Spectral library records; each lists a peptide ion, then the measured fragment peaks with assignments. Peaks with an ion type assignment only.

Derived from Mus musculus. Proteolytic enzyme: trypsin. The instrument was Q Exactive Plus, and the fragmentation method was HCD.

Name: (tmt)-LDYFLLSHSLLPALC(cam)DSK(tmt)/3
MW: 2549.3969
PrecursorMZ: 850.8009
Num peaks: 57
110.071 999 imm. H
120.081 123 imm. F
136.075 61 imm. Y
141.102 83 internal PA-CO
169.097 169 internal PA
173.128 28 internal LS-CO
183.112 18 internal LS-H2O
183.149 18 internal LP-CO
197.103 109 internal SH-CO
201.123 47 internal LS
207.087 120 internal SH-H2O
211.143 19 internal LP
225.097 224 internal SH
230.169 359 cleaved tag
274.121 15 internal LC(cam)
282.180 69 internal LPA
294.119 99 internal SHS-H2O
312.129 71 internal SHS
315.258 28 a1
320.171 30 internal LSH-H2O
338.181 50 internal LSH
343.253 55 b1
376.274 187 y1
425.212 29 internal LSHS
442.210 21 internal PALC(cam)
445.296 16 y2-H2O
451.266 23 internal LLSH
458.279 190 b2
463.306 498 y2
510.271 75 y7²⁺
557.237 25 internal PALC(cam)D
578.333 137 y3
600.832 152 b8-H2O²⁺
609.837 129 b8²⁺
621.342 158 b3
644.348 548 b9-H2O²⁺
653.353 447 b9²⁺
700.889 189 b10-H2O²⁺
709.895 62 b10²⁺
738.362 213 y4
740.418 45 a4
757.429 19 b11-H2O²⁺
766.437 51 b11²⁺
768.410 345 b4
853.502 37 a5
881.493 428 b5
922.483 95 y6
966.581 25 a6
994.576 272 b6
1001.523 27 y7-H2O
1019.535 759 y7
1053.612 25 a7
1063.598 191 b7-H2O
1081.608 300 b7
1132.619 83 y8
1245.705 35 y9
1332.734 24 y10
Match probability: 99%

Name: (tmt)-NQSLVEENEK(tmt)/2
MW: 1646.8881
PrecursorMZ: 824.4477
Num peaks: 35
101.071 15 imm. Q
102.055 16 imm. E
201.123 15 internal SL
230.170 999 cleaved tag
316.218 73 a1
344.212 284 b1
376.275 316 y1
444.276 112 a2
472.271 261 b2
505.317 91 y2
531.309 74 a3
541.290 29 b3-H2O
559.302 260 b3
602.332 15 y3-NH3
619.359 163 y3
644.391 104 a4
654.373 43 b4-H2O
672.385 303 b4
743.455 37 a5
748.403 120 y4
771.455 176 b5
815.447 79 precursor-H2O²⁺
815.938 204 precursor-NH3²⁺
859.436 15 y5-H2O
877.444 144 y5
900.496 130 b6
976.516 134 y6
1029.532 50 b7
1089.587 53 y7
1143.579 44 b8
1176.634 74 y8
1244.624 18 a9
1272.620 50 b9
1287.654 17 y9-NH3
1304.681 35 y9
Match probability: 99%

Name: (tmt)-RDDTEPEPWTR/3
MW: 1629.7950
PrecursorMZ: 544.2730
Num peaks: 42
102.055 102 imm. E
112.087 38 imm. R-NH3
158.092 57 y1-NH3
159.092 77 imm. W
175.119 323 y1
193.640 23 b1²⁺
199.108 87 internal EP-CO
209.092 24 internal EP-H2O
227.102 115 internal EP
230.170 200 cleaved tag
251.152 196 b2²⁺
256.144 89 internal PW-CO
259.140 52 y2-NH3
276.166 52 y2
280.153 80 y4²⁺
284.139 102 internal PW
308.666 999 b3²⁺
324.155 30 internal PEP
350.184 31 b4-H2O²⁺
359.189 69 b4²⁺
385.187 24 internal PWT
414.704 47 b5-H2O²⁺
423.711 268 b5²⁺
462.245 68 y3
472.238 130 b6²⁺
484.272 42 b2-NH3
536.759 268 b7²⁺
542.272 86 y4-NH3
559.298 452 y4
585.285 100 b8²⁺
599.298 88 b3-NH3
616.323 54 b3
670.329 26 y5-H2O
678.324 12 b9²⁺
688.342 35 y5
700.346 53 b4-NH3
785.394 262 y6
818.419 33 a5
829.385 57 b5-NH3
846.412 59 b5
1015.484 116 y8
1072.510 36 b7
Match probability: 99%